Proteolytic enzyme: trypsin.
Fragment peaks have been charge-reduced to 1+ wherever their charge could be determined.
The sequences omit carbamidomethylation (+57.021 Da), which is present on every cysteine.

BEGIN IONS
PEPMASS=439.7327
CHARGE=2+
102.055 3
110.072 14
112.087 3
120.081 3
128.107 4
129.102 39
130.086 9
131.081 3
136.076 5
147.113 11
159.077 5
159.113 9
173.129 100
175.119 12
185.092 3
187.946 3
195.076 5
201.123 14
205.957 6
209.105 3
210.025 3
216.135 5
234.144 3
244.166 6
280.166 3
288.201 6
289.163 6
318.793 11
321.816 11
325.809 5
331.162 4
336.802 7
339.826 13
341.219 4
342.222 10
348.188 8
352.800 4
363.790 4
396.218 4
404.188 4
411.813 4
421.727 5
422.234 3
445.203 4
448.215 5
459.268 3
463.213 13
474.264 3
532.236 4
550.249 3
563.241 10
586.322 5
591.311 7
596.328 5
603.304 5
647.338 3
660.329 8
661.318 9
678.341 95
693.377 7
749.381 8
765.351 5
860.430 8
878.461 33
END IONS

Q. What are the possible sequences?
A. SISKDNSK, 99%

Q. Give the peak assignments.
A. a2 (173.13); y6 (678.34); y1-18 (129.10); p (878.46); b2 (201.12); y4 (463.21); y1 (147.11); y1-17 (130.09); y6-17 (661.32); y6-18 (660.33); y3 (348.19); y5 (591.31); y2-18 (216.14); y4-18 (445.20); y3-17 (331.16); y7^2 (396.22); y2 (234.14)